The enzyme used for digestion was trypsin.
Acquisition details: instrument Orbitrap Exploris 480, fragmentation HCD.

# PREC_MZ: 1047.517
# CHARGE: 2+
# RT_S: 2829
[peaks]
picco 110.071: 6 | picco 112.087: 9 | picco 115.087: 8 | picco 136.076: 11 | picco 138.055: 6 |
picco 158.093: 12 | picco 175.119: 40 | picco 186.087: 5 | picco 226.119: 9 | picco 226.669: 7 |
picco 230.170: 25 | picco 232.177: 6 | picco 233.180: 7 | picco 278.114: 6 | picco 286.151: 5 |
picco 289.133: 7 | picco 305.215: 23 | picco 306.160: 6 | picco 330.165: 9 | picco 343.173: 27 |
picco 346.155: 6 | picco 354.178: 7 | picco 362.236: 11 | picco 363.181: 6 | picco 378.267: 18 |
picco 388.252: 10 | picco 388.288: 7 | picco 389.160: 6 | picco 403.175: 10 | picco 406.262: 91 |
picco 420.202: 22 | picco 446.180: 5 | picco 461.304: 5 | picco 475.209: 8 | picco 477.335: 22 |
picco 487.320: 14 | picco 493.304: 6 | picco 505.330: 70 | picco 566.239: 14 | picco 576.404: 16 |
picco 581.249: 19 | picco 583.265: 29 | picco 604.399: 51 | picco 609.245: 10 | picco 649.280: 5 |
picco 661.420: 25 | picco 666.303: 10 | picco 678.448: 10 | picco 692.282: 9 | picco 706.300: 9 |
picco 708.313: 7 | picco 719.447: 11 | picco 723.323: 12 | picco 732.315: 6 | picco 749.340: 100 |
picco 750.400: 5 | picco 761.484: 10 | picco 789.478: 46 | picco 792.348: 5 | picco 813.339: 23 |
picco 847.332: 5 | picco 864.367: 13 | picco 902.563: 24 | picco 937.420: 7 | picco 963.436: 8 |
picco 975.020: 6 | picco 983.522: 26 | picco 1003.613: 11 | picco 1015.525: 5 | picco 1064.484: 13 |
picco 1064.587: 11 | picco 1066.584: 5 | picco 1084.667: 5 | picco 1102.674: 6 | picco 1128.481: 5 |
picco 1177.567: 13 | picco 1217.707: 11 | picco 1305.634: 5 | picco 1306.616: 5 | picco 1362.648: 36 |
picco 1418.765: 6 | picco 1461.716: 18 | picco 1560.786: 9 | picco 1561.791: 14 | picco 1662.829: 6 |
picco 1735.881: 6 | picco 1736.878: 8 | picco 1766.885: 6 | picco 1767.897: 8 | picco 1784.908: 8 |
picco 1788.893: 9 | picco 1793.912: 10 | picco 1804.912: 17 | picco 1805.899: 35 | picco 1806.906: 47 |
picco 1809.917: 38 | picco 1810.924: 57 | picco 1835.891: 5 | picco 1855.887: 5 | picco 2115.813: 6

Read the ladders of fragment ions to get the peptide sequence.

For the precursor at m/z 1047.517 in charge state 2+, the neutral mass is 2093.019 Da.

Series: y; read from: C-terminus; start: water plus a proton (19.018):
y1 175.119: +156.101 = R
y2 306.160: +131.041 = M
y3 363.181: +57.021 = G
y4 420.202: +57.021 = G
y5 583.265: +163.063 = Y
Gap between the last y ion and the whole peptide (MH+): 1510.76 = an open gap

Reading the b ions from the N-terminus, with a proton (1.007) as the start:
b1 406.262: +405.255 = T with the terminal +304.21
b2 505.330: +99.068 = V
b3 604.399: +99.069 = V
b4 661.420: +57.021 = G
b5 789.478: +128.058 = Q
b6 902.563: +113.085 = L/I
b7 1003.613: +101.050 = T
b8 1102.674: +99.061 = V
b9 1217.707: +115.033 = D
b 1788.893: +571.186 = an open gap
Subtracting water and the last b ion from MH+: 287.12 = a gap, perhaps M + R, or T + W

b 1217.707 plus y 583.265 differs from the neutral mass plus two protons by 294.06 = a gap consistent with M(+15.99) + M(+15.99)

These singly charged ions give only part of the sequence: (tmtpro)-TVVGQLTVD(294.06 Da)YGGMR. L is written for L/I.

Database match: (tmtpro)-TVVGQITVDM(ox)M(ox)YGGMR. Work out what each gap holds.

The gap of 294.06 is M(ox)M(ox), calculated 294.071.
Whole peptide: calculated 2093.028 Da, measured 2093.019.

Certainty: high
Labelled peaks: Imm-R-NH3 at 112.087, Imm-Y at 136.076, y1-NH3 at 158.093, y1 at 175.119, int. YGG at 278.114, y2-NH3 at 289.133, cleaved tag at 305.215, y2 at 306.160, y3-NH3 at 346.155, y3 at 363.181, a1 at 378.267, y4-NH3 at 403.175, b1 at 406.262, y4 at 420.202, a2 at 477.335, b2-H2O at 487.320, b2 at 505.330, y5-NH3 at 566.239, a3 at 576.404, y5 at 583.265, b3 at 604.399, b4 at 661.420, y6-CH4SO at 666.303, y12-H2O++ at 708.313, a5 at 761.484, b5 at 789.478, y7-CH4SO at 813.339, b6 at 902.563, b7 at 1003.613, prec-CH4SO++ at 1015.525, b8-H2O at 1084.667, b8 at 1102.674, y10-CH4SO at 1128.481, b9 at 1217.707, b14 at 1788.893